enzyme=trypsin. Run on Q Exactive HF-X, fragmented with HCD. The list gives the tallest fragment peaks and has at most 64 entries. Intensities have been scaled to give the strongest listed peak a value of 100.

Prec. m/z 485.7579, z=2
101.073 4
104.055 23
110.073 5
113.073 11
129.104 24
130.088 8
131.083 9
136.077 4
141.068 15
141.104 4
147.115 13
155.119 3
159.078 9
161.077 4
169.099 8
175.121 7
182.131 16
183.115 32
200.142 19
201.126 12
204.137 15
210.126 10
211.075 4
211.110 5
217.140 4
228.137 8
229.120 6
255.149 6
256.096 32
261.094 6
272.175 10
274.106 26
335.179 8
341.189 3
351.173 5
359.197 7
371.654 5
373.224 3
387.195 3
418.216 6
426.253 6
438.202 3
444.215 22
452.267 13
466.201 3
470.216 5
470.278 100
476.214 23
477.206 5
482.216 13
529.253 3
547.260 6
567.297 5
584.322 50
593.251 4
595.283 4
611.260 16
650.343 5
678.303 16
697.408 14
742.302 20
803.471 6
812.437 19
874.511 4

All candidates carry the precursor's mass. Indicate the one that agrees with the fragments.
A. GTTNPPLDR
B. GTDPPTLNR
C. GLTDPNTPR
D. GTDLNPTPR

The answer is D. Ion matches (b and y): 3 for A, 5 for B, 4 for C and 9 for D.

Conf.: 0.99
Ion assignments:
131.083: a2
141.068: b2-H2O
159.078: b2
175.121: y1
200.142: internal-LN-CO
201.126: internal-DL-CO
228.137: internal-LN
229.120: internal-DL
255.149: y2-NH3
256.096: b3-H2O
272.175: y2
274.106: b3
359.197: a4
373.224: y3
387.195: b4
444.215: internal-TDLN
452.267: y4-H2O
470.278: y4
567.297: y5-NH3
584.322: y5
697.408: y6
812.437: y7